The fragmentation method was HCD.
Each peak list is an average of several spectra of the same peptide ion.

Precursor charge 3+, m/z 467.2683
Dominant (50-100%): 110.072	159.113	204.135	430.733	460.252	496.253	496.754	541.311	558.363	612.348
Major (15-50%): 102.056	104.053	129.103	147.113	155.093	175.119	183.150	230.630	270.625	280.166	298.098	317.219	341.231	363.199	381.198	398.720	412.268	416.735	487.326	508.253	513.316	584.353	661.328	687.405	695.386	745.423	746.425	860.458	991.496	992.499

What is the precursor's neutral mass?
It comes to 1398.783 Da, via (m/z − 1.00728) × 3.

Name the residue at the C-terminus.
K = lysine.

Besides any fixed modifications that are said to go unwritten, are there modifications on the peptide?
No, there is none to report.

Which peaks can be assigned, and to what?
y1 147.113, y2 204.135, y3 317.219, y3++ 159.113, y5 487.326, y6 558.363, y7 687.405, b3 341.231, b4 412.268, b5 541.311, b6 612.348, y1-H2O 129.103, b7-H2O 695.386, a5 513.316, a6 584.353, immonium E 102.056

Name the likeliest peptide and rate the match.
1. RAIAEATEAGLLGK, 0.99

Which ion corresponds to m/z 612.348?
The ion observed at m/z 612.348 is b6. It represents the first 6 residues (RAIAEA), charge 1+.

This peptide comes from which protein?
NADH-quinone oxidoreductase subunit F (nuoF, P31979), residues 145 to 158.

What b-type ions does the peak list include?
b3, b4, b5 and b6.